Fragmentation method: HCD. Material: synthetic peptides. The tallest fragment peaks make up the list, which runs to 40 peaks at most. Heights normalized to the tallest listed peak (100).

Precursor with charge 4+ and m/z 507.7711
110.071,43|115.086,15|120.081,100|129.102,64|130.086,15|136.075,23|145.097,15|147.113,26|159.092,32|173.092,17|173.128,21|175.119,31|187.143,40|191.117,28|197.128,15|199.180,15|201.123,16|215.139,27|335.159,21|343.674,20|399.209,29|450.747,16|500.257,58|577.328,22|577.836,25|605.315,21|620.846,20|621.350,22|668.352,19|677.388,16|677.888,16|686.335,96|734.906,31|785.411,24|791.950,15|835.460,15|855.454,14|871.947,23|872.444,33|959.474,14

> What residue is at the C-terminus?
Arginine, R.

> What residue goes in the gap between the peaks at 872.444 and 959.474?
A residue mass of 87.032, that of serine (S), matches the observed gap of 87.030.

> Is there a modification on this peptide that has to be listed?
The answer is no.

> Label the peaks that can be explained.
110.07 -> immonium H, 145.10 -> int(TA-CO), 159.09 -> immonium W, 173.09 -> int(TA), 175.12 -> y1, 187.14 -> a2, 197.13 -> b2-H2O, 215.14 -> b2, 335.16 -> y5-NH3++, 343.67 -> y5++, 399.21 -> y3, 500.26 -> y4, 605.32 -> y17+++, 686.34 -> y5, 785.41 -> y6, 871.95 -> y16++, 872.44 -> y7, 959.47 -> y8

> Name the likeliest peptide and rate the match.
ITAATRVGLGESSVWTSHR [high]

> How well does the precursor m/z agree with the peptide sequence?
The expected m/z is 507.7710, making the error +0.2 ppm.

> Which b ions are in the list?
b2.

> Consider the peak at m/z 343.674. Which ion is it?
At m/z 343.674: y5++, corresponding to the last 5 residues (WTSHR), charge 2+.

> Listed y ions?
y1, y3, y4, y5, y6, y7, y8, y16 and y17.